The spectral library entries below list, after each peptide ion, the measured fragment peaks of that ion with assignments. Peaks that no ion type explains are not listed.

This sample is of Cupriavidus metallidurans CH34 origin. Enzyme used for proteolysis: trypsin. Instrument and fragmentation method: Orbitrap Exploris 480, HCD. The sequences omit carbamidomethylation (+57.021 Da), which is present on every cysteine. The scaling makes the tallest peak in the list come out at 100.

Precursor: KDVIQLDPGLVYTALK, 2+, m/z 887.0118
155.081 5 int(PG)
171.112 5 int(GL)
187.108 4 int(DV-CO)
213.161 5 int(VI)
215.102 4 int(DV)
226.119 19 b2-H2O
227.101 6 b2-NH3
242.150 13 int(IQ)
244.129 28 b2
260.197 15 y2
268.166 6 int(PGL)
315.202 8 a3
325.188 11 b3-H2O
326.171 4 b3-NH3
328.188 5 int(DVI)
331.235 12 y3
341.217 4 int(VIQ)
343.198 31 b3
367.233 9 int(PGLV)
383.191 5 int(LDPG)
428.287 23 a4
432.281 18 y4
438.271 5 b4-H2O
454.231 12 int(QLDP)
456.286 24 b4
483.766 4 b9^2
530.296 8 y10-NH3^2
540.309 6 b10^2
567.314 11 b5-NH3
584.341 10 b5
595.350 25 y5
631.347 6 int(PGLVYT)
694.414 13 y6
697.426 8 b6
712.895 4 b13-H2O^2
794.440 4 b7-H2O
795.427 5 b7-NH3
812.453 29 b7
864.530 5 y8
943.560 11 y9-H2O
961.570 100 y9
966.530 10 b9
1076.595 22 y10
1079.608 24 b10
1178.685 19 b11
1189.682 23 y11
1300.705 15 y12-NH3
1317.743 15 y12
1341.744 5 b12
1430.820 9 y13
Confidence: high, 99%

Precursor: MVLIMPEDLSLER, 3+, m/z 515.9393
175.118 100 y1
203.121 46 a2
231.117 33 b2
342.130 38 int(PED)
344.202 56 b3
417.244 23 y3
479.748 22 y8^2
504.279 79 y4
617.362 49 y5
732.396 47 y6
958.477 17 y8
Confidence: high, 99%

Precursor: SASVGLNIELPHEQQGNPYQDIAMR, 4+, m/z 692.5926
200.139 17 int(LN-CO)
215.140 5 int(IE-CO)
228.097 36 b3-H2O
228.134 17 int(LN)
233.128 35 int(PY-CO)
235.117 10 int(PH)
243.134 6 int(IE)
244.128 9 int(SVG)
246.108 24 b3
261.121 5 int(PY)
285.155 14 int(GLN)
289.133 6 y2-NH3
306.159 6 y2
327.166 14 b4-H2O
357.175 7 int(NIE)
377.195 22 y3
384.186 5 b5-H2O
389.181 7 int(PYQ)
490.282 38 y4
497.244 23 y8^2
504.208 9 int(PYQD)
605.306 57 y5
611.310 6 b7-H2O
620.278 5 int(PHEQQ)
677.299 7 int(PHEQQG)
715.356 5 y6-H2O
716.344 17 y6-NH3
733.365 100 y6
742.409 5 b8
892.412 13 y15^2
896.422 19 y7
993.481 44 y8
1013.466 6 y17^2
1420.650 6 y12
1549.697 5 y13
Confidence: high, 99%